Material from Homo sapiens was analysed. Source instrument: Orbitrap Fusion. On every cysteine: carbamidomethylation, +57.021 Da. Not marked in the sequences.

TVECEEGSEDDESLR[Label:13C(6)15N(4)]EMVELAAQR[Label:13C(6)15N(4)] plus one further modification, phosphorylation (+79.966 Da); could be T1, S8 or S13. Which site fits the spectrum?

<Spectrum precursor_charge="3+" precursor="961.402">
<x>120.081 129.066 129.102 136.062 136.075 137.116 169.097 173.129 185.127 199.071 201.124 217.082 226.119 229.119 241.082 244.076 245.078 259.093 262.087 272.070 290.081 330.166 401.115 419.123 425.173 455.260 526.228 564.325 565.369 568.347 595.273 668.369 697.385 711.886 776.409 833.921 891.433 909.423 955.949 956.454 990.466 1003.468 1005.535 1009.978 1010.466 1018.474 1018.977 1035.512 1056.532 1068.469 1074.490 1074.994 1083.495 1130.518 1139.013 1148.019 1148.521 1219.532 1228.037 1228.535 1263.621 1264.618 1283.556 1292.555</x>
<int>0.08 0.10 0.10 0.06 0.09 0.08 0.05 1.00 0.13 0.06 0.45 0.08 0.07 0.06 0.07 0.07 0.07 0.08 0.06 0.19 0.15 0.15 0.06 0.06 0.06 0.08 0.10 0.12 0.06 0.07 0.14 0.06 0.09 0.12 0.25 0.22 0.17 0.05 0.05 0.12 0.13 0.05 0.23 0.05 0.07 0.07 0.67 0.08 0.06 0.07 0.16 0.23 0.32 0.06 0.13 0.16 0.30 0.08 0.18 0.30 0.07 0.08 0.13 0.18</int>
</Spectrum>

y13^2 at 776.409, y14^2 at 833.921 and y15^2 at 891.433: consistent with S8, not with S13. It is S8, and not T1, that fits b2 at 201.124 and b3 at 330.166. Modified at S8: TVECEEGS[Phospho]EDDESLR[Label:13C(6)15N(4)]EMVELAAQR[Label:13C(6)15N(4)].

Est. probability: 99%
Fragment ions: 173.129 a2; 185.127 y1; 199.071 int(ES-18); 201.124 b2; 217.082 int(ES); 229.119 int(VE); 241.082 int(EE-18); 245.078 int(ED); 259.093 int(EE); 262.087 int(EC-28); 272.070 int(EC-18); 290.081 int(EC); 330.166 b3; 401.115 int(ECE-18); 419.123 int(ECE); 455.260 y4; 568.347 y5; 668.369 y11^2; 697.385 y6; 711.886 y12^2; 776.409 y13^2; 833.921 y14^2; 891.433 y15^2; 955.949 y16^2; 990.466 y17-98^2; 1018.977 y18-98^2; 1056.532 y9; 1083.495 y19-98^2; 1148.019 y20-98^2; 1148.521 y20-98^2 iso1; 1228.037 y21-98^2; 1228.535 y21-98^2 iso1; 1292.555 y22-98^2